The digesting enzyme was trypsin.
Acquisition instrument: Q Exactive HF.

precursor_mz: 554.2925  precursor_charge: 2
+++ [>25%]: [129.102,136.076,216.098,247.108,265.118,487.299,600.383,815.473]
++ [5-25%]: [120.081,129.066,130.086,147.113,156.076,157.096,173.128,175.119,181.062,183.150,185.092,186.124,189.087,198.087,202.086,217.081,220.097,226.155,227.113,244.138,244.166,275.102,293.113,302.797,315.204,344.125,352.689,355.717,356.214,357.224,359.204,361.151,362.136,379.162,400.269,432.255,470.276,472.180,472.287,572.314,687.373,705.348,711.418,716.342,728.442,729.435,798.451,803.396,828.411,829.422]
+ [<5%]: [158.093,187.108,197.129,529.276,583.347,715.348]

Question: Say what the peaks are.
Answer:
147.113: y1 +K
244.166: y2 +P
400.269: y3 +R
487.299: y4 +S
600.383: y5 +I
728.442: y6 +Q
815.473: y7 +S
293.113: b2 +EY
129.102: y1-H2O
130.086: y1-NH3
226.155: y2-H2O
470.276: y4-NH3
711.418: y6-NH3
355.717: y6-H2O(2+)
356.214: y6-NH3(2+)
798.451: y7-NH3
275.102: b2-H2O
362.136: b3-H2O
265.118: a2
198.087: internal SQ-H2O
216.098: internal SQ
357.224: internal ISR
361.151: internal YSQ-H2O
379.162: internal YSQ
136.076: imm. Y

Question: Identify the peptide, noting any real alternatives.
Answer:
- EYSQISRPK (0.99)

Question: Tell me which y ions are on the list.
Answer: y1, y2, y3, y4, y5, y6 and y7.